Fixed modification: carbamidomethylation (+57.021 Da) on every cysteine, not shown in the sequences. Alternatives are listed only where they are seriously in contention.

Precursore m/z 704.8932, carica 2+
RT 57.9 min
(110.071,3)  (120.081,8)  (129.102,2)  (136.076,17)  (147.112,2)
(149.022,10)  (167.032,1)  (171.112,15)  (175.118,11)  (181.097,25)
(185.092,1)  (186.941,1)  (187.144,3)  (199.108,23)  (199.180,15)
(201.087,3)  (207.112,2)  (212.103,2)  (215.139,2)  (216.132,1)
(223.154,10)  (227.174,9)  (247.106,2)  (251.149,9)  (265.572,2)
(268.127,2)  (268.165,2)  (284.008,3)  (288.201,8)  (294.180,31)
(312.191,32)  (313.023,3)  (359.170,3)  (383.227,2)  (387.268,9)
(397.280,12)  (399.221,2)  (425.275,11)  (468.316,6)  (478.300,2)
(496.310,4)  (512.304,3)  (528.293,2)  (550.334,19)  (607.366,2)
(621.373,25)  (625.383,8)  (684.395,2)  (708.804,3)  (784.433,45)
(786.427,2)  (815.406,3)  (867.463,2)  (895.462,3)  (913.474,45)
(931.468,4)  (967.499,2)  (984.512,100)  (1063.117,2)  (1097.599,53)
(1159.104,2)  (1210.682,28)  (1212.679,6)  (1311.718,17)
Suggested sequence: PTLLAEYAYVLR (secure, 99%)
Chemical formula: C67H105N15O18
Calculated mass: 1407.7762 Da
Error: -3.1 ppm
Intensity explained: 83%
Cleavages seen: 11 of 11
From protein: tRNA (guanine-N(7)-)-methyltransferase (METTL1, Q9UBP6)
Protein positions: 178-189
Neutral mass: 1407.772 Da
Order not fixed by the main ion series: none
Marked peaks: y1 at 175.118 | y2 at 288.201 | y3 at 387.268 | y4 at 550.334 | y5 at 621.373 | y6 at 784.433 | y7 at 913.474 | y8 at 984.512 | y9 at 1097.599 | y10 at 1210.682 | y11 at 1311.718 | b2 at 199.108 | b3 at 312.191 | b4 at 425.275 | b5 at 496.310 | y7-H2O at 895.462 | y8-NH3 at 967.499 | b2-H2O at 181.097 | b3-H2O at 294.180 | b5-H2O at 478.300 | a2 at 171.112 | a4 at 397.280 | a5 at 468.316 | internal-TL-CO at 187.144 | internal-LL-CO at 199.180 | internal-AE at 201.087 | internal-TL at 215.139 | internal-LL at 227.174 | imm(Y) at 136.076

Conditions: Sample: Homo sapiens. The technique used to fragment the peptides was HCD.